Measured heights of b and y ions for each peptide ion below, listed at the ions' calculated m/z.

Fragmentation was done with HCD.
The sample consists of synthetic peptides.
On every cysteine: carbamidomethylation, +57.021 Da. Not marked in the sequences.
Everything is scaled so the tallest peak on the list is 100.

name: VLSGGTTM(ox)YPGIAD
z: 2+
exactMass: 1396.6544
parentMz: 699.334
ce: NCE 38
productMz: [134.045, 205.082, 213.160, 300.192, 414.235, 472.240, 515.282, 616.330, 635.304, 763.365, 926.429, 1080.503]
i: [60, 100, 45, 6, 3, 51, 4, 6, 9, 18, 16, 7]
annotation: ["y1", "y2", "b2", "b3", "b5", "y5", "b6", "b7", "y6", "b8", "b9", "b11"]

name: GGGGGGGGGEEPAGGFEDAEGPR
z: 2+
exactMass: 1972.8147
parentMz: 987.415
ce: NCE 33
productMz: [175.119, 229.093, 272.172, 286.115, 329.193, 343.136, 400.158, 457.179, 458.236, 529.273, 601.775, 643.243, 644.300, 772.286, 773.342, 920.411, 977.432, 1034.454, 1105.491, 1202.544, 1331.586, 1460.629, 1517.650, 1574.672, 1631.693]
i: [5, 5, 6, 7, 31, 5, 3, 2, 7, 28, 5, 6, 10, 9, 9, 6, 12, 29, 8, 100, 13, 3, 5, 3, 3]
annotation: ["y1", "b4", "y2", "b5", "y3", "b6", "b7", "b8", "y4", "y5", "y12++", "b10", "y6", "b11", "y7", "y8", "y9", "y10", "y11", "y12", "y13", "y14", "y15", "y16", "y17"]

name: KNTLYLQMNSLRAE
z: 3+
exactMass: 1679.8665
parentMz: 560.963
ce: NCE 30
productMz: [148.060, 219.098, 375.199, 457.277, 488.283, 575.315, 620.340, 689.358, 719.872, 733.424, 767.414, 820.398, 861.483, 948.457, 992.523]
i: [100, 18, 13, 13, 24, 49, 78, 87, 13, 33, 11, 71, 27, 17, 9]
annotation: ["y1", "y2", "y3", "b4", "y4", "y5", "b5", "y6", "y12++", "b6", "b13++", "y7", "b7", "y8", "b8"]

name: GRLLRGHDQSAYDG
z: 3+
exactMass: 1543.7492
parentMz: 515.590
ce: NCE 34
productMz: [191.066, 214.130, 298.703, 354.130, 395.743, 453.257, 517.286, 560.802, 596.321, 677.852, 735.366]
i: [31, 2, 1, 4, 6, 66, 18, 52, 100, 25, 10]
annotation: ["y2", "b2", "b5++", "y3", "b7++", "b8++", "b9++", "b10++", "b11++", "b12++", "b13++"]

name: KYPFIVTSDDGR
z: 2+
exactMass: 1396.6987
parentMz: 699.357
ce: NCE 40
productMz: [175.119, 232.140, 292.166, 347.167, 462.194, 549.226, 650.274, 749.342, 862.427, 1009.495, 1106.548, 1269.611]
i: [25, 100, 10, 47, 6, 16, 52, 72, 55, 32, 59, 4]
annotation: ["y1", "y2", "b2", "y3", "y4", "y5", "y6", "y7", "y8", "y9", "y10", "y11"]